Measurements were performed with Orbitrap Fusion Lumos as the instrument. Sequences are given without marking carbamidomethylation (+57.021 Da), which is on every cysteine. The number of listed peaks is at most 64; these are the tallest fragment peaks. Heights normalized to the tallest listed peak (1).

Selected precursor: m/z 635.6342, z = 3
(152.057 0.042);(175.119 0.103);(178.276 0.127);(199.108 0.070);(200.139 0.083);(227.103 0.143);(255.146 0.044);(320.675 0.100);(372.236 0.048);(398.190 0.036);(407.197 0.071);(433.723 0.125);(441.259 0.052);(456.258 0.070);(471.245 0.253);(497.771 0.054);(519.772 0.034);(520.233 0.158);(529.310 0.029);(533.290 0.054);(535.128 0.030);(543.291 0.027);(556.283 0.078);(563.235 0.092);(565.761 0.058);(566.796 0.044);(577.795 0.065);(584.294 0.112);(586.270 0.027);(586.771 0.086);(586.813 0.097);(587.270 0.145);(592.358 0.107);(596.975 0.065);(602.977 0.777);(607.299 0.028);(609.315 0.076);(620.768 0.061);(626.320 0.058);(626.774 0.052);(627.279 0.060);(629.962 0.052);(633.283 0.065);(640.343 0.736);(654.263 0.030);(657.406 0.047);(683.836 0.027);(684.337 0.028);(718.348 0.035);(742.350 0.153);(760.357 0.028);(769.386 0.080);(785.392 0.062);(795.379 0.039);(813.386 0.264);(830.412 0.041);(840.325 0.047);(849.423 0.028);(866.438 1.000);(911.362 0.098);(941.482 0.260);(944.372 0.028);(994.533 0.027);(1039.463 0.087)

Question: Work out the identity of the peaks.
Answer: 866.44 -> y8 | 602.98 -> parent-H3PO4+++ | 640.34 -> y6 | 813.39 -> b8-H3PO4 | 941.48 -> b9-H3PO4 | 471.25 -> b9-H3PO4++ | 520.23 -> b9++ | 742.35 -> b7-H3PO4 | 227.10 -> internal-PE | 433.72 -> y8++ | 584.29 -> b11-H3PO4++ | 175.12 -> y1 | 320.68 -> y6++ | 911.36 -> b8 | 1039.46 -> b9 | 200.14 -> internal-AK | 769.39 -> y7 | 556.28 -> b5-H3PO4 | 407.20 -> b8-H3PO4++ | 199.11 -> internal-PE-CO | 456.26 -> y4 | 633.28 -> b11++ | 626.32 -> y12++ | 497.77 -> y9++ | 533.29 -> y10++ | 441.26 -> b4-H3PO4 | 629.96 -> parent-NH3+++ | 372.24 -> b3 | 840.33 -> b7 | 255.15 -> y2-NH3 | 718.35 -> y14-H3PO4++ | 519.77 -> b10-H3PO4++ | 654.26 -> b5 | 684.34 -> y13++ 13C | 683.84 -> y13++ | 543.29 -> y5 | 994.53 -> y9

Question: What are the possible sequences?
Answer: RSKS[Phospho]DGEAKPEPSPSPR (prob. 0.95); or RS[Phospho]KSDGEAKPEPSPSPR (prob. 0.05)

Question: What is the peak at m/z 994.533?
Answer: The m/z 994.533 peak is y9, meaning the last 9 residues (KPEPSPSPR), charge 1+.

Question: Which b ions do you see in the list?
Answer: b3, b5, b7, b8, b9 and b11.

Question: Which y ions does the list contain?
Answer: y1, y4, y5, y6, y7, y8, y9, y10, y12 and y13.